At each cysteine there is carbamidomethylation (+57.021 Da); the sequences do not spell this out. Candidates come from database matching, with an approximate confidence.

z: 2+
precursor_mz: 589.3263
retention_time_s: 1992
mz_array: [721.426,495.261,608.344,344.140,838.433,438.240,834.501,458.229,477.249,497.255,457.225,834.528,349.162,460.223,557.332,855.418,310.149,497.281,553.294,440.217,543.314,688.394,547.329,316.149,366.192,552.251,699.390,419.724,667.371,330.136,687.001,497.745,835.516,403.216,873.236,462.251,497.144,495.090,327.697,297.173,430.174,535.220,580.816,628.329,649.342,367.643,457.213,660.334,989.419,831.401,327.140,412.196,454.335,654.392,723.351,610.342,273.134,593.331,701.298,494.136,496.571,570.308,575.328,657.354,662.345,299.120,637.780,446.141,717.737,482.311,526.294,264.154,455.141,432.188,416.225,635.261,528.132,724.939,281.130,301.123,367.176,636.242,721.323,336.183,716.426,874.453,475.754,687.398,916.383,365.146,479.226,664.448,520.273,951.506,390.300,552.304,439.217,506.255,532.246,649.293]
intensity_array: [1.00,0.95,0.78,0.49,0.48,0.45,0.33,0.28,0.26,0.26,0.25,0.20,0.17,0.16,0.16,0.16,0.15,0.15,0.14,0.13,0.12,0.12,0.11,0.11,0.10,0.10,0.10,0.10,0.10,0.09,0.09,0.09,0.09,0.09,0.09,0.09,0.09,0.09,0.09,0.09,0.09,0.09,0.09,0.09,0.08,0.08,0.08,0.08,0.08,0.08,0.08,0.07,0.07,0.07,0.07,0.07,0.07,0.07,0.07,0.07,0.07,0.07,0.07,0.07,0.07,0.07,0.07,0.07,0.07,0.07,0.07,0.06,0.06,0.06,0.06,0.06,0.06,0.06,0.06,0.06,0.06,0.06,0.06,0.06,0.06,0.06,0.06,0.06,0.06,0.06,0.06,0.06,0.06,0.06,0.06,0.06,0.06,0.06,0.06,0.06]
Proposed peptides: {"DDLLLIGPGHK": 0.99}
Mods: none | Theoretical neutral mass: 1176.6503 Da | Precursor error: -10.4 ppm | Intensity explained: 36% | Bond coverage: 5 of 10 | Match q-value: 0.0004 | Order not shown by the fragments: D1-L3, P8-K11
Annotation: 721.426 (y7) | 495.261 (y5) | 608.344 (y6) | 344.140 (b3) | 438.240 (y4) | 834.501 (y8) | 457.225 (b4) | 316.149 (a3) | 580.816 (p-NH3²⁺) | 570.308 (b5) | 552.304 (b5-H2O) | 439.217 (b4-H2O)

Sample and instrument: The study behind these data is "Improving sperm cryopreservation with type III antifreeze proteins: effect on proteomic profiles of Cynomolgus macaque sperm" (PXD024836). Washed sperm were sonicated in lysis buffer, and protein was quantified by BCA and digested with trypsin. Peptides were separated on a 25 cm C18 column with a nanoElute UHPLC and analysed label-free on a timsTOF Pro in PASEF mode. Experimental condition: organism: Macaca fascicularis; material: sperm. The protein sample was treated with trypsin for digestion. The instrument was timsTOF Pro.